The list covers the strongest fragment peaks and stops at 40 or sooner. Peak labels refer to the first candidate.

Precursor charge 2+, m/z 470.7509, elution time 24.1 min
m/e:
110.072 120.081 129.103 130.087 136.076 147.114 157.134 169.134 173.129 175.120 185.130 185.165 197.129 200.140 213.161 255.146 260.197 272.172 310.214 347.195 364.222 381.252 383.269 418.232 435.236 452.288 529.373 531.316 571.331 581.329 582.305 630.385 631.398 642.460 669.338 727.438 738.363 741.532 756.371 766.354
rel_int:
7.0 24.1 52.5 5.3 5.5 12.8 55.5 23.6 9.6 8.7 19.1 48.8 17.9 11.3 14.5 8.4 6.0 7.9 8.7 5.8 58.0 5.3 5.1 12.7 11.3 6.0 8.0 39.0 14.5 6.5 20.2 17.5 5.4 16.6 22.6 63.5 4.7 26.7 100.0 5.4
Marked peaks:
- immonium F, 120.081
- immonium Y, 136.076
- a2, 157.134
- y1, 175.120
- b2, 185.130
- y2-NH3, 255.146
- y2, 272.172
- y3, 435.236
- y4, 582.305
- y6-H2O, 738.363
- y6, 756.371
Putative IDs:
1. ALSSFYPR | firm
PTMs: none; Molecular formula: C44H65N11O12; Precursor error: +6.2 ppm; Intensity explained: 33%; Cleavages seen: 5 of 7; Source protein: Citramalate synthase (DVU_1914, Q72AS7); Protein positions: 454-461
Probably co-isolated: VLPVLAAEK, 2+, precursor 470.30. Ions: y1 147.114, b2 213.161, b3 310.214, y3 347.195, y4 418.232, y5 531.316, y6 630.385, y7 727.438

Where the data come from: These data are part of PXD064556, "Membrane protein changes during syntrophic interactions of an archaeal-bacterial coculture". The study's record names Nitratidesulfovibrio vulgaris str. Hildenborough and Methanococcus maripaludis S2. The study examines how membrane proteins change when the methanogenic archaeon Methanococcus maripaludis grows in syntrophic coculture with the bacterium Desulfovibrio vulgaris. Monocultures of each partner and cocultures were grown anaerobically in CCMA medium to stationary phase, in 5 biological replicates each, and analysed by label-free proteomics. Experimental condition: material: whole cells; medium: CCMA medium, anaerobic, 37 °C; time: stationary phase. Proteolytic enzyme: trypsin. These are HCD spectra acquired on Orbitrap Exploris 480.